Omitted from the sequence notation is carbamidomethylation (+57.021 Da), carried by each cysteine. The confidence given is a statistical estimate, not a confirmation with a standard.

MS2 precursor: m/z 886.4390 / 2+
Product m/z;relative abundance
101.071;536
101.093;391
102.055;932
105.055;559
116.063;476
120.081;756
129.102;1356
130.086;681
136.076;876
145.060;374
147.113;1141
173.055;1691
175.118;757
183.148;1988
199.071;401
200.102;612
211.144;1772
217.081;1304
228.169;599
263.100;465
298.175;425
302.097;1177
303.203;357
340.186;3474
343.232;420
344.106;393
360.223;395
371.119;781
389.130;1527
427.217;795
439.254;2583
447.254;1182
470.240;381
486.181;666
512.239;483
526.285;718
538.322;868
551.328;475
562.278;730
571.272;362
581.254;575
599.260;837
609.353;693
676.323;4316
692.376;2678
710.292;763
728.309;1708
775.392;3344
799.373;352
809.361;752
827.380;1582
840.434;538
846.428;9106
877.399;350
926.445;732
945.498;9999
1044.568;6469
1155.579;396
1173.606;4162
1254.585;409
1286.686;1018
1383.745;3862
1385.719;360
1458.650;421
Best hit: GDESPLEVVAVNDSGGVK (confident, 99%)
Modifications: none; Monoisotopic mass: 1770.8636 Da; Matched intensity: 87%; Bonds covered: 15 of 17; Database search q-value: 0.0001; Protein: Glyceraldehyde-3-phosphate dehydrogenase (AXG93_812s1060, A0A176VZ06); Location: 113-130; Species: Marchantia polymorpha
Ions assigned: 147.113 (y1 +K), 303.203 (y3 +GV), 360.223 (y4 +G), 447.254 (y5 +S), 562.278 (y6 +D), 676.323 (y7 +N), 775.392 (y8 +V), 846.428 (y9 +A), 945.498 (y10 +V), 1044.568 (y11 +V), 1173.606 (y12 +E), 1286.686 (y13 +L), 1383.745 (y14 +P), 692.376 (y14++), 173.055 (b2 +GD), 302.097 (b3 +E), 389.130 (b4 +S), 486.181 (b5 +P), 599.260 (b6 +L), 728.309 (b7 +E), 827.380 (b8 +V), 926.445 (b9 +V), 129.102 (y1-H2O), 130.086 (y1-NH3), 228.169 (y2-H2O), 371.119 (b4-H2O), 581.254 (b6-H2O), 710.292 (b7-H2O), 809.361 (b8-H2O), 145.060 (a2), 571.272 (a6), 183.148 (PL-CO internal), 199.071 (ES-H2O internal), 211.144 (PL internal), 217.081 (ES internal), 298.175 (SPL internal), 340.186 (PLE internal), 427.217 (ESPL internal), 439.254 (PLEV internal), 538.322 (PLEVV internal), 102.055 (Imm-E)

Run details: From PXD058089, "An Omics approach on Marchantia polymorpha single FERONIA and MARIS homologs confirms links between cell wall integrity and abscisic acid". Sample source (organism): Marchantia polymorpha. The sample: run type: fraction series; material: thallus with rhizoids; pooled conditions: Tak-1, Tak-2, Mpfer-1, Mpmri-1; extract: strong cation exchange fractionation; fraction: SCX fraction 6. The protein sample was treated with trypsin for digestion. Measured on Q Exactive Plus (HCD).